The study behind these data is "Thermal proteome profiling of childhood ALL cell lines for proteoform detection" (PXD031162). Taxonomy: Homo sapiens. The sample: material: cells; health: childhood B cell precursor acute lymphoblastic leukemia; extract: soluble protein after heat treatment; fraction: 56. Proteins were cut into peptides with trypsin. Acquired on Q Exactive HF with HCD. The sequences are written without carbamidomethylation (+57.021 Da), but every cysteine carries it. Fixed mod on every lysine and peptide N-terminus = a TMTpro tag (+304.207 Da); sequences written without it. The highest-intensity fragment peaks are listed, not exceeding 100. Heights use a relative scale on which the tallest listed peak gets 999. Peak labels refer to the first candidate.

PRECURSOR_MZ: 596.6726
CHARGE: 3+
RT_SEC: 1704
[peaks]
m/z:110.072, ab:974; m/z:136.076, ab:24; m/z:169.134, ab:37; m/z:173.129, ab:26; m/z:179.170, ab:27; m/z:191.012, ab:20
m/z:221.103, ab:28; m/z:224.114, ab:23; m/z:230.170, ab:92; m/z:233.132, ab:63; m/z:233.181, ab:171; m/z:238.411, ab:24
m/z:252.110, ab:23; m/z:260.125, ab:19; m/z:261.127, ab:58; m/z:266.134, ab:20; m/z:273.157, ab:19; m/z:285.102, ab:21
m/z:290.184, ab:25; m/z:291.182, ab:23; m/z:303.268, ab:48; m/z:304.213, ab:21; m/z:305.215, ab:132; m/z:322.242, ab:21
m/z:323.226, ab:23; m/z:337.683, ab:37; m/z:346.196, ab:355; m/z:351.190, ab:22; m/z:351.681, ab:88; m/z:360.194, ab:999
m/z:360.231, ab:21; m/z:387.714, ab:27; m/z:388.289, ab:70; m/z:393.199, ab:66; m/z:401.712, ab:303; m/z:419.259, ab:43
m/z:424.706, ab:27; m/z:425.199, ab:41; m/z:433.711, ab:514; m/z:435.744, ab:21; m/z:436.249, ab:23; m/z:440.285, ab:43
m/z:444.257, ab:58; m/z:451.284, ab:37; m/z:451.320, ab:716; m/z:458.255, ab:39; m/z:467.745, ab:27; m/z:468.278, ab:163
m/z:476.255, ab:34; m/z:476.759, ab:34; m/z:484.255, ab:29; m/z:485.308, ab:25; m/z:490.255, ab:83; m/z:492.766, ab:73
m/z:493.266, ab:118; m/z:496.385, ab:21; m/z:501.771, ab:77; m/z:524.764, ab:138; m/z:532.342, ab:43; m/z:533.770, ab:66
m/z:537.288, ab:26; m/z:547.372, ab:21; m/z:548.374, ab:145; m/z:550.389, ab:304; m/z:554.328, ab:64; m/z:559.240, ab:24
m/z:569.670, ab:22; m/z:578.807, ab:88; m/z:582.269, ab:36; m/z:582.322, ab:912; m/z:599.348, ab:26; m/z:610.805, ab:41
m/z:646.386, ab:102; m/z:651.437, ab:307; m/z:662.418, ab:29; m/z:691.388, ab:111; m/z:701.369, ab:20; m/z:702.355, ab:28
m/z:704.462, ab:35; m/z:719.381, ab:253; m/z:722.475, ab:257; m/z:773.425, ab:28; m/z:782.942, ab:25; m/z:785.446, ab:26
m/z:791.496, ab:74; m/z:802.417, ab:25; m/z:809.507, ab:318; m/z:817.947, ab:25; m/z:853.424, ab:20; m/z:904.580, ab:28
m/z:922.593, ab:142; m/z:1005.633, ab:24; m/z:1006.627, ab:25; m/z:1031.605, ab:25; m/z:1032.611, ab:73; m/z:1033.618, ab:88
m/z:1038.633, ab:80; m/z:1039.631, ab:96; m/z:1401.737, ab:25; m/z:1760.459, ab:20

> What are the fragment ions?
y1: 451.320
y2: 550.389
y3: 651.437
y4: 722.475
y5: 809.507
y6: 922.593
b1: 468.278
b2: 582.322
b3: 719.381
b3++: 360.194
b4++: 433.711
b5++: 490.255
b6++: 533.770
y4-H2O: 704.462
y5-H2O: 791.496
y6-H2O: 904.580
y7-CH4SO: 1005.633
b3-H2O: 701.369
b3-NH3: 702.355
b3-H2O++: 351.190
b3-NH3++: 351.681
b4-CH4SO: 802.417
b4-H2O++: 424.706
b4-NH3++: 425.199
b6-H2O++: 524.764
b8-H2O++: 610.805
a1: 440.285
a2: 554.328
a3: 691.388
internal-NH-CO: 224.114
internal-M[+15.9949]L-CO: 233.132
internal-NH: 252.110
internal-SAT: 260.125
internal-M[+15.9949]L: 261.127
internal-HM[+15.9949]: 285.102
Imm-H: 110.072
Imm-Y: 136.076
cleaved tag: 305.215
y7-CH4SO isotope: 1006.627

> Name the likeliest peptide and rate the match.
YNHM[+15.9949]LSATVK
Reliability: 0.99
Other contenders: none close

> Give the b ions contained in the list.
b1, b2, b3, b4, b5 and b6.

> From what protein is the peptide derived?
Condensin complex subunit 1 (NCAPD2, Q15021), residues 234 to 243.

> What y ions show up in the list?
y1, y2, y3, y4, y5 and y6.